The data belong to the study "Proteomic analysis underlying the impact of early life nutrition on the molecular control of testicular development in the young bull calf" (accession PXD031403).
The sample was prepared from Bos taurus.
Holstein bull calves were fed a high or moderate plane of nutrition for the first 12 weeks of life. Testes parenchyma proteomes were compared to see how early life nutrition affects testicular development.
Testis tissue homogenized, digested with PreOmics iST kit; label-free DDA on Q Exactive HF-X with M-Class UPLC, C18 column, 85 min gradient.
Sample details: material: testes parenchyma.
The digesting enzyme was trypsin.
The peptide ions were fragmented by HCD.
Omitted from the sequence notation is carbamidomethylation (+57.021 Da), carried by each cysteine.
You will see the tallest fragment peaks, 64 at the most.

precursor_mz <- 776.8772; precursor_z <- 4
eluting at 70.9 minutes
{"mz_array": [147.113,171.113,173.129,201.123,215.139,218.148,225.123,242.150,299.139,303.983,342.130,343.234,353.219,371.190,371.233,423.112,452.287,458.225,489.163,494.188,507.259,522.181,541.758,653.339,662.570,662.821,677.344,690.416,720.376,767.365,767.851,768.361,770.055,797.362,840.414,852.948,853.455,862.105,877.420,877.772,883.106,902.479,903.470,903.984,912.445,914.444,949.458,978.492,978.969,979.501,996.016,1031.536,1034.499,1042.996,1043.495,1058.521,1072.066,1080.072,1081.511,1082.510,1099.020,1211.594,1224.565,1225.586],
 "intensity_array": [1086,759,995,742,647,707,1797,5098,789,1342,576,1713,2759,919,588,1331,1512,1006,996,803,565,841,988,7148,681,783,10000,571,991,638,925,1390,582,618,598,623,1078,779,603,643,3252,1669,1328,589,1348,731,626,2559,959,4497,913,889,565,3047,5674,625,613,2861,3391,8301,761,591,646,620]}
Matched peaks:
147.113	y1 +K
840.414	y7
1058.521	y9 +FA
852.948	y15++
903.470	y16++ +T
996.016	y18++ +GQ
1031.536	y19++ +A
1080.072	y20++ +P
720.376	y20+++
883.106	y24+++
242.150	b2 +LQ
371.190	b3 +E
458.225	b4 +S
225.123	b2-NH3
342.130	int(PED)
489.163	int(PEDM[+15.9949])
853.455	y15++ M+1
Candidate: LQESPEDM[+15.9949]PAGQTPHTVVLFAHNDLVDK
Certainty: fairly high
PTMs: oxidation on M8; Explained intensity: 24%; Bond coverage: 11 of 27; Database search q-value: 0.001; From protein: DNA replication licensing factor MCM4 (MCM4, A0AAA9S1P6); Position in protein: 376-403